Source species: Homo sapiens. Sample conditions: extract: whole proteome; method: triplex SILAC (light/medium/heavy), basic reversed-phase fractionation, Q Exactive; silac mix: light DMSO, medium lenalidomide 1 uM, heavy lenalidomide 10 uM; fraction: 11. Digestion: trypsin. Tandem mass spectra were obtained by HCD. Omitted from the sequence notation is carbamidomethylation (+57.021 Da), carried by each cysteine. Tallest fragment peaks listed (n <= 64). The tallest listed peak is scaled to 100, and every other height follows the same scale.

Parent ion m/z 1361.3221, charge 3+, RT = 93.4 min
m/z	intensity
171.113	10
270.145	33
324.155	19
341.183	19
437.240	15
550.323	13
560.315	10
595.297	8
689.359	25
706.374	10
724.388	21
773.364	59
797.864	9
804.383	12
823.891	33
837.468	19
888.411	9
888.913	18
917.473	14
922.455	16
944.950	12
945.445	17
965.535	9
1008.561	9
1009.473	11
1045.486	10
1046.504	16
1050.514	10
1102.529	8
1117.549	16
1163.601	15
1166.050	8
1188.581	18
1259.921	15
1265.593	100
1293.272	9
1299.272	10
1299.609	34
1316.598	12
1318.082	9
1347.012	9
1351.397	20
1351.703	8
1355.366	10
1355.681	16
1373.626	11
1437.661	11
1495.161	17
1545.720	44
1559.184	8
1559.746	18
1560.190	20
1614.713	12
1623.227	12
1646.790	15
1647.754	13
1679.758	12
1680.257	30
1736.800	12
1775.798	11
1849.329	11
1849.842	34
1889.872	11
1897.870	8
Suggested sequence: VSTPPELLQEDQLGEDELAELETPMEAAELDEQREK
How sure: confident, 99%
Mods: none
Formula: C172H277N43O69S
Monoisotopic mass: 4080.9209 Da
Intensity explained: 67%
Residues whose order the peaks leave open: V1-S2, P4-L7, E10-L13, G14-D16, E17-A19, P24-E26, Q33-K36
Fragment annotation:
171.113	10	internal LG
270.145	33	b3-H2O
324.155	19	internal PPE
341.183	19	?
437.240	15	internal PPEL
550.323	13	internal PPELL
560.315	10	y4
595.297	8	?
689.359	25	y5
706.374	10	b7-H2O
724.388	21	b7
773.364	59	y13^2
797.864	9	?
804.383	12	y6
823.891	33	y14^2
837.468	19	b8
888.411	9	y15^2
888.913	18	y15^2 iso1
917.473	14	y7
922.455	16	?
944.950	12	y16^2
945.445	17	y16^2 iso1
965.535	9	b9
1008.561	9	?
1009.473	11	y17^2
1045.486	10	?
1046.504	16	y8
1050.514	10	?
1102.529	8	?
1117.549	16	y9
1163.601	15	?
1166.050	8	y20^2
1188.581	18	y10
1259.921	15	?
1265.593	100	y33^3
1293.272	9	?
1299.272	10	y34^3
1299.609	34	y11-H2O
1316.598	12	y23^2
1318.082	9	?
1347.012	9	?
1351.397	20	?
1351.703	8	?
1355.366	10	?
1355.681	16	?
1373.626	11	?
1437.661	11	?
1495.161	17	?
1545.720	44	y13
1559.184	8	y27^2
1559.746	18	?
1560.190	20	?
1614.713	12	y28-NH3^2
1623.227	12	y28^2
1646.790	15	y14
1647.754	13	?
1679.758	12	y29^2
1680.257	30	y29^2 iso1
1736.800	12	?
1775.798	11	y15
1849.329	11	?
1849.842	34	?
1889.872	11	?
1897.870	8	y33^2